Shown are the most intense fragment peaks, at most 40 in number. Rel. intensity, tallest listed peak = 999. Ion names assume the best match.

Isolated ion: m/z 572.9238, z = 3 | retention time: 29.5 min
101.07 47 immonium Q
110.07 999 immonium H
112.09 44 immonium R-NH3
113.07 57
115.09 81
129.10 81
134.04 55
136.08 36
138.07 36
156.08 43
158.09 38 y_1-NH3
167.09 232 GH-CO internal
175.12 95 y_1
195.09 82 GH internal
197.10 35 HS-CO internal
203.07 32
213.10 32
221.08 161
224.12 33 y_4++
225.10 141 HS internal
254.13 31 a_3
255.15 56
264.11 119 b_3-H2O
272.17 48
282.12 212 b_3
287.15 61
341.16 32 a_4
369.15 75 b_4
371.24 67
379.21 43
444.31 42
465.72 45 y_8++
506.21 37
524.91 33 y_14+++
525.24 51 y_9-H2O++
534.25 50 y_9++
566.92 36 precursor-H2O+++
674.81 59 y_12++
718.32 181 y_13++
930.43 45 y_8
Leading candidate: SGHSGSHHSH(+57.02)TTSQGR (0.25)
Precursor neutral mass: 1715.750 Da

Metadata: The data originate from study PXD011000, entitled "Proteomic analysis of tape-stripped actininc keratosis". Taxonomy: Homo sapiens. Recorded for this sample: material: skin stratum corneum (tape strip); clinical group: actinic keratosis lesion. Peptides were produced with trypsin as the protease. Setup: Q Exactive, HCD.